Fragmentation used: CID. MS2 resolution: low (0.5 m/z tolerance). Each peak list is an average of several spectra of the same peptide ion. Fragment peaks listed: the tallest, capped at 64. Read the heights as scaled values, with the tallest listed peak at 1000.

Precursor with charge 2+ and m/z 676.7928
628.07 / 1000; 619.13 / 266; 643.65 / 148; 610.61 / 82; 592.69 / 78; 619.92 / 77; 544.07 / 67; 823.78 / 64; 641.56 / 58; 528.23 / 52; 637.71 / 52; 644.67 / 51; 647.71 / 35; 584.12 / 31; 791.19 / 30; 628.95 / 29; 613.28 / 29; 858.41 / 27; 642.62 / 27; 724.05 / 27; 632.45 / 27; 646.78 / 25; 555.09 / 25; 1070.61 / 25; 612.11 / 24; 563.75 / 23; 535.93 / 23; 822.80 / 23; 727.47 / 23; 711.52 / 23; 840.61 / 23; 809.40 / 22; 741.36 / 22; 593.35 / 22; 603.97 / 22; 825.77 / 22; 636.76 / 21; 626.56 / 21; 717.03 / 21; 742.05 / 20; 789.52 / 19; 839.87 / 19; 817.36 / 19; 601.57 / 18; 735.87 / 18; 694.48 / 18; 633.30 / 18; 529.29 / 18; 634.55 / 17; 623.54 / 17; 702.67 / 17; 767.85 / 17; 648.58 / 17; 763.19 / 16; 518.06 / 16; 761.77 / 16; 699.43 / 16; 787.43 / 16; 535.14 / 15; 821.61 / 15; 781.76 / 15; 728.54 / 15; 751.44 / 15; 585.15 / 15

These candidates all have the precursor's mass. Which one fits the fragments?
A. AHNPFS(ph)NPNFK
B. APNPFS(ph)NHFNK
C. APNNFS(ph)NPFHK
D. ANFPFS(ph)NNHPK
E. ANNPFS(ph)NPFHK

Option C. The number of matched b and y ions is 3 for A, 6 for B, 11 for C, 5 for D and 9 for E.

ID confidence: near certain, 99%
Annotation: precursor-H3PO4^2 at 628.07; y_4 at 528.23; b_6-H3PO4 at 613.28; y_7-H3PO4 at 858.41; y_8 at 1070.61; b_7-H3PO4 at 727.47; y_6 at 809.40; y_4 iso1 at 529.29